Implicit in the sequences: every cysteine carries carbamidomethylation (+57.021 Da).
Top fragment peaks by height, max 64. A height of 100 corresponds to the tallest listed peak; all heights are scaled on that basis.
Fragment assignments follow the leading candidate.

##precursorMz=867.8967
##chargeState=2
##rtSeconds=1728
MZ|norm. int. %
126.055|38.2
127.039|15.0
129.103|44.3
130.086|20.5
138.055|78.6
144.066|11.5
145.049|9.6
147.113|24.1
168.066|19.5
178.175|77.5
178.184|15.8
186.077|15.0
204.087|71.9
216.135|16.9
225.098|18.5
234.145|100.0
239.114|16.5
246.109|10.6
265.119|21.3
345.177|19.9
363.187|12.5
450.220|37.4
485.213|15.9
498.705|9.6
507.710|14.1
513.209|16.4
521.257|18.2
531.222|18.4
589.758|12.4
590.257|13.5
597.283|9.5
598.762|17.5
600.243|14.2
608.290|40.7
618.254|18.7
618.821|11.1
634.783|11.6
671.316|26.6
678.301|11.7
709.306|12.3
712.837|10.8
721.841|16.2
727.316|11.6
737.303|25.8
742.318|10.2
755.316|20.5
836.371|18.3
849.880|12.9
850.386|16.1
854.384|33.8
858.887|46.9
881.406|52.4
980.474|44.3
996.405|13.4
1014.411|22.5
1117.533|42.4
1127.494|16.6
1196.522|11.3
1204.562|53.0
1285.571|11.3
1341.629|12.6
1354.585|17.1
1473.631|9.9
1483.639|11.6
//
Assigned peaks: 147.113 y1, 234.145 y2, 363.187 y3, 450.220 y4, 521.257 y5, 608.290 y6, 881.406 y8, 980.474 y9, 1117.533 y10, 1204.562 y11, 1341.629 y12, 671.316 y12++, 721.841 y13++, 531.222 b4, 618.254 b5, 755.316 b6, 854.384 b7, 1014.411 b8, 507.710 b8++, 1127.494 b9, 1285.571 b11, 129.103 y1-H2O, 130.086 y1-NH3, 216.135 y2-H2O, 345.177 y3-H2O, 712.837 y13-H2O++, 513.209 b4-H2O, 600.243 b5-H2O, 737.303 b6-H2O, 836.371 b7-H2O, 996.405 b8-H2O, 498.705 b8-H2O++, 1196.522 b10-H2O, 598.762 b10-H2O++, 1354.585 b12-H2O, 1483.639 b13-H2O, 742.318 b13-H2O++, 265.119 a2, 590.257 a5, 727.316 a6, 858.887 prec-H2O++, 225.098 int(HS), 239.114 int(TH), 246.109 int(SAS)
Peptide: EYTHSHVCISASESK
Posterior probability: 99%
Modified residues: only the fixed ones | Formula: C72H111N21O27S | Intensity explained: 69% | Bonds covered: 13 of 14 | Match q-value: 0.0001 | Protein match: Kinesin-like protein KIF1A (Kif1a, P33173) | Residues: 1471-1485 | Taxon: Mus musculus | Residues whose order the peaks leave open: E1-Y2

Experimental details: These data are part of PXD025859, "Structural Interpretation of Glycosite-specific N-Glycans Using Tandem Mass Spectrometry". Conditions of this sample: organism: Mus musculus; material: brain; treatment: hexosaminidase. Proteolytic enzyme: trypsin. Fragmentation by HCD; spectra measured on Orbitrap Fusion Lumos.